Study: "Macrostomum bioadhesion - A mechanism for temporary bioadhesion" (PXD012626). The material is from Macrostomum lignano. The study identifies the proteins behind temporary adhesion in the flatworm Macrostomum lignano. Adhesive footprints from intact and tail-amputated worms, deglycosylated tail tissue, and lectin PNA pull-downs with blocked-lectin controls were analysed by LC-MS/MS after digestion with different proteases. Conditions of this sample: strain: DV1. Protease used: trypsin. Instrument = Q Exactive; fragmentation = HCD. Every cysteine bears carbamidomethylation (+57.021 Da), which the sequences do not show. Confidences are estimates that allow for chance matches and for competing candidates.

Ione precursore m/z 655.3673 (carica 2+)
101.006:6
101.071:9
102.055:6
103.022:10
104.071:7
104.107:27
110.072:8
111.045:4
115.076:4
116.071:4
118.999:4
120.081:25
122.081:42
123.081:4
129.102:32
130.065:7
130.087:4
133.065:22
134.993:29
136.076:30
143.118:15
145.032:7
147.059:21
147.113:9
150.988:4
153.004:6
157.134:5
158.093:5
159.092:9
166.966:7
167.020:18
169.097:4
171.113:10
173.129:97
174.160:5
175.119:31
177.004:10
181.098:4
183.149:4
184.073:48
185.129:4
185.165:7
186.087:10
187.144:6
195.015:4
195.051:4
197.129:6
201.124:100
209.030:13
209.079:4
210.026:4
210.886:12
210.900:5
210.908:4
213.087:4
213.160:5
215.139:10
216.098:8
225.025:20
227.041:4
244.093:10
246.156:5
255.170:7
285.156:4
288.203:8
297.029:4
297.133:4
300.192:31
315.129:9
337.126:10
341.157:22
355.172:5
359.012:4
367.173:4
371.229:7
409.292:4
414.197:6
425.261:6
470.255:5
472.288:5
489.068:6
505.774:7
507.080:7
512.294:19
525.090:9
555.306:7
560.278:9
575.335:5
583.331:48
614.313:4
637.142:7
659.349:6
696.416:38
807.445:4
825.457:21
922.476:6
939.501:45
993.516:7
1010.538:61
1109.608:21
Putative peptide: SLVANEIASHLR
Match probability: 0.99
Alternative assignments: none close
Modifications: none | Molecular formula: C56H96N18O18 | Precursor mass error: +3.9 ppm | Share of listed intensity explained: 51% | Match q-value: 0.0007 | Protein: Uncharacterized protein (BOX15_Mlig032554g6, A0A267H4V9) | Location: 117-128 | Species: Macrostomum lignano | Measured neutral mass: 1308.720 Da | Residues whose order the peaks leave open: S1-L2
Assignments: 175.119 = y1; 288.203 = y2; 425.261 = y3; 512.294 = y4; 583.331 = y5; 696.416 = y6; 825.457 = y7; 939.501 = y8; 470.255 = y8++; 1010.538 = y9; 505.774 = y9++; 1109.608 = y10; 555.306 = y10++; 201.124 = b2; 300.192 = b3; 371.229 = b4; 614.313 = b6; 158.093 = y1-NH3; 807.445 = y7-H2O; 922.476 = y8-NH3; 993.516 = y9-NH3; 173.129 = a2; 143.118 = internal VA-CO; 157.134 = internal IA-CO; 171.113 = internal VA; 185.129 = internal IA; 185.165 = internal LV-CO; 186.087 = internal AN; 213.160 = internal LV; 216.098 = internal NE-CO; 244.093 = internal NE; 285.156 = internal VAN; 315.129 = internal ANE; 414.197 = internal VANE; 102.055 = imm E; 110.072 = imm H